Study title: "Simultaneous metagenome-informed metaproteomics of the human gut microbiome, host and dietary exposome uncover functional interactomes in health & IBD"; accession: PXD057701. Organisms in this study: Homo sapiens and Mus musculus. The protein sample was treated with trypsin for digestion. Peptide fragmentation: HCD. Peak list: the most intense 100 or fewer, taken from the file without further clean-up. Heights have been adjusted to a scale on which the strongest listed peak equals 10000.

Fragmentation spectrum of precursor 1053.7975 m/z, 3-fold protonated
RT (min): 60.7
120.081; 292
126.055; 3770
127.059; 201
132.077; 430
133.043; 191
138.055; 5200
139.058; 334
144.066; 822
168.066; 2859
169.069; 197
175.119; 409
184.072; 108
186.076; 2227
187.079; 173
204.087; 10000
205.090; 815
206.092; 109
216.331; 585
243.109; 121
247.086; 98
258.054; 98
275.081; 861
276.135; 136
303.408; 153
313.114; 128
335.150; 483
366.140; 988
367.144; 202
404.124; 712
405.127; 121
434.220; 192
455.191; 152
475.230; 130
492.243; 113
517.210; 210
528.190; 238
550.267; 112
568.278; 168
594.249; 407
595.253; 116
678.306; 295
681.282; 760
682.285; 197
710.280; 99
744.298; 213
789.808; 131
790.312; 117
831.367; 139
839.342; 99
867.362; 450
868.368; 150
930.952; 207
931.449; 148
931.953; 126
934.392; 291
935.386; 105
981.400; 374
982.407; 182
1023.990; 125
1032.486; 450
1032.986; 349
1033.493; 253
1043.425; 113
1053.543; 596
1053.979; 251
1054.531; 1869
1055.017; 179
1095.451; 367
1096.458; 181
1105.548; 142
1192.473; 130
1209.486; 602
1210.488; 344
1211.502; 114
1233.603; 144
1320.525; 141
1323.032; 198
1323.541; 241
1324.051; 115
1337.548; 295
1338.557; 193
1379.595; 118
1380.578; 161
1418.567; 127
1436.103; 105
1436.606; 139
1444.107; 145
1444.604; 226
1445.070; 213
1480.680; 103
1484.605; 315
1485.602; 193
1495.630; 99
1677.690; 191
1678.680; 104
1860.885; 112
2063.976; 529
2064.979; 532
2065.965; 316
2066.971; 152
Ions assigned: nothing assigned
Rank 1: not identified
Observed mass: 3158.371 Da